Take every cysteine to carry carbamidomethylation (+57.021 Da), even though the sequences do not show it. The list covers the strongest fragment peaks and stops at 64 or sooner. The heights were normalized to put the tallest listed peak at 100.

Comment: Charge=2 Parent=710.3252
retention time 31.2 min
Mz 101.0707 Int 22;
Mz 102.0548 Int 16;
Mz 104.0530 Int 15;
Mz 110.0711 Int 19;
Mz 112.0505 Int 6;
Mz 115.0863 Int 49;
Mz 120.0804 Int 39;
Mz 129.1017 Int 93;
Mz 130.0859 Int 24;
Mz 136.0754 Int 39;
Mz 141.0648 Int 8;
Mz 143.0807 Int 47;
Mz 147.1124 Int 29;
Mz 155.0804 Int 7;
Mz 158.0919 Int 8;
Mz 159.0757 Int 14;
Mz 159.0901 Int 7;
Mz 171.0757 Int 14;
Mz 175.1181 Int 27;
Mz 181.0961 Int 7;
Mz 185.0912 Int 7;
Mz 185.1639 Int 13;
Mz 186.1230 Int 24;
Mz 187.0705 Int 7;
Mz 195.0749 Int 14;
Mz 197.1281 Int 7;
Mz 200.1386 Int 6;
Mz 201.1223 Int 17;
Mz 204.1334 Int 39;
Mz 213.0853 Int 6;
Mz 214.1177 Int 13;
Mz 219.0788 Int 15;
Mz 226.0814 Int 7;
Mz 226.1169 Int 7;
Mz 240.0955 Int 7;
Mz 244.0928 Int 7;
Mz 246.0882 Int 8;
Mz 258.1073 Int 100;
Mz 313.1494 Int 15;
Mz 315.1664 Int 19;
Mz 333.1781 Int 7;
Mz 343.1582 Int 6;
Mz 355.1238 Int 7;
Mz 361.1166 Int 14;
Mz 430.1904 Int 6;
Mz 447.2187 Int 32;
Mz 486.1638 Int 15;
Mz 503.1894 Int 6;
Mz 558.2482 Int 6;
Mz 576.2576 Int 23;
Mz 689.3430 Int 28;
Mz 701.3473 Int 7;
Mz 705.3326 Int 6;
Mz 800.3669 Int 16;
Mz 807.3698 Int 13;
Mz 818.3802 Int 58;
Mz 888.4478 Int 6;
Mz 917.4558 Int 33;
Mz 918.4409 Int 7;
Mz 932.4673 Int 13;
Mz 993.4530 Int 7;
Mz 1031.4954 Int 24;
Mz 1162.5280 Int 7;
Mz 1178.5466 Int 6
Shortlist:
1. AADMNVELENEGK (confident, 99%)
PTMs: none
Theoretical neutral mass: 1418.6348 Da
Intensity explained: 68%
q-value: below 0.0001
Protein match: SHSP domain-containing protein (PTTT1_LOCUS29852, A0A8J9X3Q3)
Protein positions: 76-88
Taxon: Phaeodactylum tricornutum
Precursor neutral mass: 1418.636 Da
Order taken from the database: none
Assigned peaks:
  102.0548 imm E
  104.0530 imm M
  115.0863 a2
  129.1017 y1-H2O
  130.0859 y1-NH3
  143.0807 b2
  147.1124 y1
  159.0757 internal AD-CO
  186.1230 y2-H2O
  187.0705 internal AD
  204.1334 y2
  214.1177 internal NV
  226.0814 internal EN-H2O
  240.0955 b3-H2O
  244.0928 internal EN
  246.0882 internal MN
  258.1073 b3
  315.1664 y3-H2O
  333.1781 y3
  343.1582 internal NVE
  361.1166 internal DMN
  430.1904 y4-NH3
  447.2187 y4
  486.1638 b5-NH3
  503.1894 b5
  558.2482 y5-H2O
  576.2576 y5
  689.3430 y6
  800.3669 y7-H2O
  818.3802 y7
  917.4558 y8
  1031.4954 y9
  1162.5280 y10

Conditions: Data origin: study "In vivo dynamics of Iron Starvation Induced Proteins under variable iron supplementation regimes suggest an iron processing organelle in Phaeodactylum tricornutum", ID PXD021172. The sample under study is from Phaeodactylum tricornutum. Enzymatic digestion was performed using trypsin. Instrument: Q Exactive Plus.